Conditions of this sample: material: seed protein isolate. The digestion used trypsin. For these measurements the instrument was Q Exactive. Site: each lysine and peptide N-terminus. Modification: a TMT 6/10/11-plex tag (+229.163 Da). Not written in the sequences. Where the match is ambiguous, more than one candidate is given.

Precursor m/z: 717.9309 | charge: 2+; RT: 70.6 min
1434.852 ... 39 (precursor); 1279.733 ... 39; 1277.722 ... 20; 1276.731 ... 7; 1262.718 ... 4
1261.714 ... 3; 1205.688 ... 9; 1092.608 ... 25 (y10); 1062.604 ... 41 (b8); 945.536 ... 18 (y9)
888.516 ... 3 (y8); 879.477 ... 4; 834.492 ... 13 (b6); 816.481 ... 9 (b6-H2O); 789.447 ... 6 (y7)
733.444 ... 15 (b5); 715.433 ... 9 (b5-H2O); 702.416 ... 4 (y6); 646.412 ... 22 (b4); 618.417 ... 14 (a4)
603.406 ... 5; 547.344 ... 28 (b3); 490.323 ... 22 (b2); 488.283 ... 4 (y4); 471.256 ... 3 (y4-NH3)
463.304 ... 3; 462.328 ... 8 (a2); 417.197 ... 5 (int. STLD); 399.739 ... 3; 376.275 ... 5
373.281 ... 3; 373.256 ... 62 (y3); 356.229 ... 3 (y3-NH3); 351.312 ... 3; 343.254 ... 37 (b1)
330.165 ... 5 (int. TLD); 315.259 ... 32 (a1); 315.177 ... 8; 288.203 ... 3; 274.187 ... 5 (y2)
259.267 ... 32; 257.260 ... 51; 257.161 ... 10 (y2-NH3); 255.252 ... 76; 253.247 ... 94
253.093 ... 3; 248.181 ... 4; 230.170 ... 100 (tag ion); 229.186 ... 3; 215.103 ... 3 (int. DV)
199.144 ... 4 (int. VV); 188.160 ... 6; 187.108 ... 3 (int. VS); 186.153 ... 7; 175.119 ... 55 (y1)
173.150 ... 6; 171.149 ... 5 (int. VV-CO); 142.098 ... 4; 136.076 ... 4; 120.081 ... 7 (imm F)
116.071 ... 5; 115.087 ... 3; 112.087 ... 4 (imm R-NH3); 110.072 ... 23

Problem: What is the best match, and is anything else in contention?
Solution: LFGVSTLDVVR
Confidence in the match: 99%

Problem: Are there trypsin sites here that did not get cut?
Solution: Count: 0.

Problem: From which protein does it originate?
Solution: malate dehydrogenase (nemdh, O81609, Pisum sativum), residues 221 to 231 (other genes whose proteins hold it: 1).